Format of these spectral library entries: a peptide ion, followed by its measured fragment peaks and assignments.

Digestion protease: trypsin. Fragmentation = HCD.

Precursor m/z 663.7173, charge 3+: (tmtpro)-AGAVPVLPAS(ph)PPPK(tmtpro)
101.070 ... 4
139.086 ... 7
167.080 ... 12
169.132 ... 5 (int(VP-CO))
175.118 ... 6
197.127 ... 7 (int(VP))
213.086 ... 4
230.169 ... 7
238.117 ... 11
264.133 ... 30
274.688 ... 8 (y2++)
305.212 ... 8 (whole tag)
323.214 ... 20 (y3++)
335.169 ... 4
336.093 ... 11 (int(PAS(ph)))
350.717 ... 8
362.233 ... 8
371.741 ... 32 (y4++)
376.249 ... 9 (b1)
388.286 ... 6
406.251 ... 33 (y5-H3PO4++)
408.249 ... 5
431.721 ... 4
433.270 ... 11 (b2)
451.317 ... 31 (y1)
475.317 ... 16
490.295 ... 9 (y7-H3PO4++)
504.307 ... 34 (b3)
523.287 ... 6
539.284 ... 13 (y7++)
546.354 ... 6
548.370 ... 64 (y2)
549.281 ... 4
550.284 ... 11
551.286 ... 25
558.353 ... 8
564.311 ... 4
575.380 ... 6 (a4)
576.364 ... 23
603.375 ... 100 (b4)
615.290 ... 7
636.375 ... 15
645.422 ... 41 (y3)
674.411 ... 10
700.427 ... 4 (b5)
704.422 ... 8
722.378 ... 5
742.473 ... 23 (y4)
744.453 ... 5
761.443 ... 11
771.500 ... 6 (a6)
799.494 ... 34 (b6)
801.420 ... 10
811.494 ... 7 (y5-H3PO4)
815.488 ... 6
819.430 ... 5
888.451 ... 4
912.578 ... 24 (b7)
979.583 ... 6 (y7-H3PO4)
999.483 ... 5
1017.493 ... 14
1132.519 ... 11
1229.570 ... 7
1286.591 ... 7
Probability correct: 0.99

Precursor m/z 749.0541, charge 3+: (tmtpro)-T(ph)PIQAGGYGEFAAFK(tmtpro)
120.080 ... 33 (imm F)
136.075 ... 35 (imm Y)
187.070 ... 10 (int(GE))
191.117 ... 6 (int(FA-CO))
219.111 ... 11 (int(FA))
221.091 ... 7 (int(GY))
230.169 ... 11
277.116 ... 4 (int(EF))
278.112 ... 5 (int(GGY))
285.699 ... 5
290.148 ... 4 (int(FAA))
305.212 ... 8 (whole tag)
314.144 ... 4 (int(QAGG))
321.154 ... 6
323.223 ... 3
334.137 ... 9 (int(GEF))
334.687 ... 8
348.684 ... 7
350.132 ... 8 (int(YGE))
363.725 ... 7
388.250 ... 49
388.286 ... 6
405.174 ... 4 (int(GEFA))
407.154 ... 4 (int(GYGE))
412.713 ... 14
427.754 ... 4
448.231 ... 8
451.317 ... 85 (y1)
456.264 ... 5
476.742 ... 10
486.225 ... 17 (b1)
505.252 ... 18
517.201 ... 5
523.797 ... 4
535.212 ... 7
566.306 ... 5
572.787 ... 5
586.783 ... 5
598.385 ... 100 (y2)
615.294 ... 8
631.329 ... 5
646.407 ... 4
668.366 ... 9 (a3)
669.422 ... 67 (y3)
671.311 ... 3
696.361 ... 40 (b3)
726.443 ... 12 (b4-H3PO4)
740.458 ... 39 (y4)
797.479 ... 10 (b5-H3PO4)
824.419 ... 35 (b4)
854.500 ... 5 (b6-H3PO4)
887.526 ... 17 (y5)
895.455 ... 17 (b5)
911.521 ... 12 (b7-H3PO4)
952.476 ... 8 (b6)
953.480 ... 8 (b6 isotope)
1009.497 ... 23 (b7)
1051.555 ... 4
1073.587 ... 7 (y7)
1074.589 ... 9 (b8-H3PO4)
1172.559 ... 8 (b8)
1260.645 ... 7 (b10-H3PO4)
1358.620 ... 10 (b10)
1359.624 ... 10 (b10 isotope)
Probability correct: 0.99

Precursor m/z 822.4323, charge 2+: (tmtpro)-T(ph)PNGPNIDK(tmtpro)
110.070 ... 6
175.118 ... 7
179.047 ... 6
210.121 ... 4
230.168 ... 19
238.116 ... 6
248.192 ... 9
276.099 ... 13
305.212 ... 19 (whole tag)
321.207 ... 5
323.223 ... 10
374.234 ... 5
376.249 ... 4
388.249 ... 90
388.286 ... 9
406.260 ... 10
447.286 ... 10
451.317 ... 37 (y1)
472.285 ... 5
486.225 ... 4 (b1)
548.370 ... 4
553.343 ... 4
566.344 ... 13 (y2)
579.823 ... 4 (y8++)
593.631 ... 4
599.344 ... 5 (b3-H3PO4)
626.290 ... 4
641.338 ... 4
649.850 ... 10
654.401 ... 4
675.411 ... 10
679.427 ... 7 (y3)
684.415 ... 22
708.326 ... 5
724.399 ... 16
733.355 ... 4
733.404 ... 10
764.437 ... 8
764.929 ... 7
773.390 ... 5
773.442 ... 100 (parent-H3PO4++)
773.490 ... 14
782.448 ... 43
782.495 ... 4
790.087 ... 17
796.090 ... 5
890.521 ... 15 (y5)
947.542 ... 20 (y6)
1061.583 ... 8 (y7)
1095.566 ... 7 (b8-H3PO4)
1104.058 ... 4
1106.567 ... 6
1113.580 ... 5
1140.623 ... 7 (y8-H2O)
1141.606 ... 7 (y8-NH3)
1158.635 ... 59 (y8)
1298.693 ... 11
1371.730 ... 3
1373.738 ... 5
1384.740 ... 7
1388.748 ... 12
1389.753 ... 13
1390.757 ... 15
1409.768 ... 4
Probability correct: 0.99